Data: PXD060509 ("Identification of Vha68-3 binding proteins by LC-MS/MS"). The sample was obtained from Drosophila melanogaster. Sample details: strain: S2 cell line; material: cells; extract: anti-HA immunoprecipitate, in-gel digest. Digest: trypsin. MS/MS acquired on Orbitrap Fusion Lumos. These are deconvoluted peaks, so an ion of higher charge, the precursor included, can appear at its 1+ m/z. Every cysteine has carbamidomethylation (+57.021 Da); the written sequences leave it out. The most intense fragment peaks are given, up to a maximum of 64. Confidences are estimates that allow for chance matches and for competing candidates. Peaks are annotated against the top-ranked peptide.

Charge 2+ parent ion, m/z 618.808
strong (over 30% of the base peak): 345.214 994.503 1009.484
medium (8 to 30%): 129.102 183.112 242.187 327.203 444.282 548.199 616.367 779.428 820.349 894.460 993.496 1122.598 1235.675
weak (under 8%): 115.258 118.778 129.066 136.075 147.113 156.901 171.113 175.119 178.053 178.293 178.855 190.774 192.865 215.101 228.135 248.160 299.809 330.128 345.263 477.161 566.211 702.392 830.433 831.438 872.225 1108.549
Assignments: y(1) 147.113 | y(2) 248.160 | y(3) 345.214 | y(4) 444.282 | y(6) 616.367 | y(7) 779.428 | y(8) 894.460 | y(9) 1009.484 | y(10) 1108.549 | b(2) 129.066 | b(3) 228.135 | y(1)-H2O 129.102 | y(3)-H2O 327.203 | internal-AV 171.113 | internal-VD 215.101 | internal-VDD 330.128 | imm(Y) 136.075
Putative peptide: GAVDDYTAVPTK
Probability: 0.99
Mods: none
Formula: C54H85N13O20
Monoisotopic mass: 1235.6034 Da
Intensity explained: 59%
From protein: RE24907p (Saf-B, Q8IGV1)
Species: Drosophila melanogaster
Measured neutral mass: 1235.601 Da